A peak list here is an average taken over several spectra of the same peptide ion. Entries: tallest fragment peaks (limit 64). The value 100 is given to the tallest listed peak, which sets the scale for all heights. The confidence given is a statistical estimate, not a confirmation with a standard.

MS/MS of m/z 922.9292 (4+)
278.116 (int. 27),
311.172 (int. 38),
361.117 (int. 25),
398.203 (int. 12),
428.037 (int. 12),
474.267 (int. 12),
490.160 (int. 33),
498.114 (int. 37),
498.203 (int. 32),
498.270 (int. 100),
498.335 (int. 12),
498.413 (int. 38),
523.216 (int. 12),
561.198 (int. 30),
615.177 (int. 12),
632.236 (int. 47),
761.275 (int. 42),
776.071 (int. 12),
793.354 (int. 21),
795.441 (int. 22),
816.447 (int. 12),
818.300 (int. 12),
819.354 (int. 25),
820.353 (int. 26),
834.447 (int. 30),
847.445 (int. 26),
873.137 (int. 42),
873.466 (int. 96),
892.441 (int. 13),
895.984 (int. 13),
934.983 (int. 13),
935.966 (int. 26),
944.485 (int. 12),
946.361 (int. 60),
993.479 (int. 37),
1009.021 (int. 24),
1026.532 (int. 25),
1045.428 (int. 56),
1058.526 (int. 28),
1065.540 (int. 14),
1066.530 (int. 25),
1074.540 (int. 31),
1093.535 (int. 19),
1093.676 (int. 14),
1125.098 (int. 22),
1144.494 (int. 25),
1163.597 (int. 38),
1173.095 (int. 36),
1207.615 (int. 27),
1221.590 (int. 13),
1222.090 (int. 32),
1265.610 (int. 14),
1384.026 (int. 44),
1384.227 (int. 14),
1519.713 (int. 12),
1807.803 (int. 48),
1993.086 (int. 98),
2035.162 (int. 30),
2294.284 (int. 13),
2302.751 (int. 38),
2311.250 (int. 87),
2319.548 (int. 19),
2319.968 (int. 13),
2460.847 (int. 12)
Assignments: 361.117 -> b3 | 490.160 -> b4 | 561.198 -> b5 | 632.236 -> b6 | 761.275 -> b7 | 818.300 -> b8 | 946.361 -> b9 | 1045.428 -> b10 | 1144.494 -> b11
ID: AC(+57.02)EEAAEGQVVSPVN(+0.98)FN(+0.98)S(+79.97)PGQVVIAGHKEAVERAG
Confidence: 50%
Runners-up: AC(+57.02)EEAAEGQVVS(+79.97)PVN(+0.98)FN(+0.98)SPGQVVIAGHKEAVERAG, 40%
The peaks do not settle the modification site.
Protein: Malonyl CoA-acyl carrier protein transacylase (fabD, P0AAI9)
Organism: Escherichia coli

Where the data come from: Sample species: Escherichia coli. Fragmentation type: HCD.